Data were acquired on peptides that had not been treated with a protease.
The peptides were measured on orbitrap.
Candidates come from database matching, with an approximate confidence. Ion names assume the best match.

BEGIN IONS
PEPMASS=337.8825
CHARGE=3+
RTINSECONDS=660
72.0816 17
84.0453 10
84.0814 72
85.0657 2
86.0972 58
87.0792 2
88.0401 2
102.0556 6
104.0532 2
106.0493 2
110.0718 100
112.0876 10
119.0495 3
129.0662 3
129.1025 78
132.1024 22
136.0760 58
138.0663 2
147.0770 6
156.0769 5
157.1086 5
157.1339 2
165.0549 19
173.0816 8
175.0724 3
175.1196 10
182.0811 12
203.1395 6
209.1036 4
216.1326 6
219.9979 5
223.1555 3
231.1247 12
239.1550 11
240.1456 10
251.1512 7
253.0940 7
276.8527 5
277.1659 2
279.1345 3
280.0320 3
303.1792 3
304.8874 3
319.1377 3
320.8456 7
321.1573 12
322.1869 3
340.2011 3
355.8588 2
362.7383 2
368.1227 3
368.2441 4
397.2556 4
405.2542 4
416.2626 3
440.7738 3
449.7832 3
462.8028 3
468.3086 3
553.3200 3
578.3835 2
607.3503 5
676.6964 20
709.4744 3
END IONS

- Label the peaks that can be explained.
  110.0718 (imm. H) | 84.0814 (imm. K-NH3) | 86.0972 (imm. L/I) | 132.1024 (y1) | 147.0770 (a2) | 203.1395 (y2) | 216.1326 (b4²⁺) | 405.2542 (b7²⁺) | 462.8028 (y8²⁺) | 322.1869 (y3-H2O) | 709.4744 (y6) | 340.2011 (y3) | 440.7738 (b8²⁺) | 175.0724 (b2)

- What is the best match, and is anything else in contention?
  SSKKKLHAL - very high, 99%

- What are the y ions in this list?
  y1, y2, y3, y6 and y8.

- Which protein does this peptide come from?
  Tigger transposable element-derived protein 3 (TIGD3, Q6B0B8), residues 4 to 12.

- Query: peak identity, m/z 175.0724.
  At m/z 175.0724: b2, corresponding to the first 2 residues (SS), charge 1+.